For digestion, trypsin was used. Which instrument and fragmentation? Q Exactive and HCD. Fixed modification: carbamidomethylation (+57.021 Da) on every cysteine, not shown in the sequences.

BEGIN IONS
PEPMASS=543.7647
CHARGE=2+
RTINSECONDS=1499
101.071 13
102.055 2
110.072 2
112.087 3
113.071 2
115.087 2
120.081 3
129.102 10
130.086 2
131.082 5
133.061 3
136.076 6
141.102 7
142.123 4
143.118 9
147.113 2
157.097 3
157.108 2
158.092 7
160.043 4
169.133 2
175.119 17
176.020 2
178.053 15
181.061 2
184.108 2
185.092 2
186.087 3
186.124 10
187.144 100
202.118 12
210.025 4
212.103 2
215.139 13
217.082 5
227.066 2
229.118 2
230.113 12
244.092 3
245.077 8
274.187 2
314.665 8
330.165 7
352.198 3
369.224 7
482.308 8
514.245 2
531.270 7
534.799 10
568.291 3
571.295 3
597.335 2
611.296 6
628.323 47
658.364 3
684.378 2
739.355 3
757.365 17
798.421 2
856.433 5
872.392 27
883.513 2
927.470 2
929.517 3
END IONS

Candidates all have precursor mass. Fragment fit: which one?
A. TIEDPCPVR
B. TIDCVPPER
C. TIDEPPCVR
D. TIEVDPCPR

Final answer: C, TIDEPPCVR.

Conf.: confident
Identified fragments: y(1)+ 175.119; y(2)+ 274.187; y(4)+ 531.270; y(5)+ 628.323; y(5)++ 314.665; y(6)+ 757.365; y(7)+ 872.392; b(2)+ 215.139; b(3)+ 330.165; y(1)-H2O+ 157.108; y(1)-NH3+ 158.092; y(4)-NH3+ 514.245; y(5)-NH3+ 611.296; y(6)-H2O+ 739.355; a(2)+ 187.144; int(DE-CO) 217.082; int(DE-H2O) 227.066; int(ID) 229.118; int(DE) 245.077; imm. E 102.055; imm. R-NH3 112.087
Probable second peptide in the scan: RGGSVNLNLR, 2+, precursor 543.31. Ions: b(6)+ 571.295; b(7)+ 684.378; b(8)+ 798.421; y(9)+ 929.517